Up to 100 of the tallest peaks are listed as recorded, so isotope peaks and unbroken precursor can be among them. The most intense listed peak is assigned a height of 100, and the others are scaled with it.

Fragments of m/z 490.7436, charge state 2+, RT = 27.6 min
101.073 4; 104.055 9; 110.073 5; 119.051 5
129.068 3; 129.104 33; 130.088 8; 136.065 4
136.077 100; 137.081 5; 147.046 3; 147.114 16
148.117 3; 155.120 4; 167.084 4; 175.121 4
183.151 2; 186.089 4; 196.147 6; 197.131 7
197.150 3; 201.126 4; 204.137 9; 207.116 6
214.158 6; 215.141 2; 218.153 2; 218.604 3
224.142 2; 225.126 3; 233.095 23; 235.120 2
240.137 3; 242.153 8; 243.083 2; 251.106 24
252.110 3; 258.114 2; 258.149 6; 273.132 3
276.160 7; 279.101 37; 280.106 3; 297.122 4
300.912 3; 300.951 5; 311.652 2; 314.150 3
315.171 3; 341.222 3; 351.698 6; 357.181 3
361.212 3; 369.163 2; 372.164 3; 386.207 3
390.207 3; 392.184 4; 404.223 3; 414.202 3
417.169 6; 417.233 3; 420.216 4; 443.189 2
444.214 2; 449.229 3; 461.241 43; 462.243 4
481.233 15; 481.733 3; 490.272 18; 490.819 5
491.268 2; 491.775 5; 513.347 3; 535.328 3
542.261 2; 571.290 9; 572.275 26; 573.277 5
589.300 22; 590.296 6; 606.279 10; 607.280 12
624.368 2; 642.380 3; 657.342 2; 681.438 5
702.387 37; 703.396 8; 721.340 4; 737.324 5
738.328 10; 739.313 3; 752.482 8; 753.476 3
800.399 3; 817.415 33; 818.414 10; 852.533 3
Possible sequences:
  YDIQGQEK | 99%
Mods: none | Monoisotopic mass: 979.4611 Da | Mass error: +11.8 ppm | Cleavages seen: 7 of 7 | Measured neutral mass: 979.473 Da | Order taken from the database: none
Fragment matches: 101.07 imm. Q, 129.10 y1-H2O, 130.09 y1-NH3, 136.08 imm. Y, 137.08 imm. Y 13C, 147.11 y1, 148.12 y1 13C, 186.09 internal QG, 214.16 internal IQ-CO, 242.15 internal IQ, 251.11 a2, 252.11 a2 13C, 258.11 internal QE, 258.15 y2-H2O, 276.16 y2, 279.10 b2, 280.11 b2 13C, 314.15 internal QGQ, 351.70 y6++, 357.18 internal DIQ, 386.21 y3-H2O, 392.18 b3, 404.22 y3, 414.20 internal DIQG, 444.21 y4-NH3, 461.24 y4, 462.24 y4 13C, 571.29 y5-H2O, 572.28 y5-NH3, 573.28 y5-NH3 13C, 589.30 y5, 702.39 y6, 703.40 y6 13C, 817.42 y7, 818.41 y7 13C

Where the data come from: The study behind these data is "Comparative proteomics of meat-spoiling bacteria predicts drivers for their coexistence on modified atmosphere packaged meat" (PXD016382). Sample conditions: material: bacterial cells; medium: meat simulation medium; time: exponential growth phase. The peptides result from digestion with trypsin. Instrument: Q Exactive HF-X, HCD.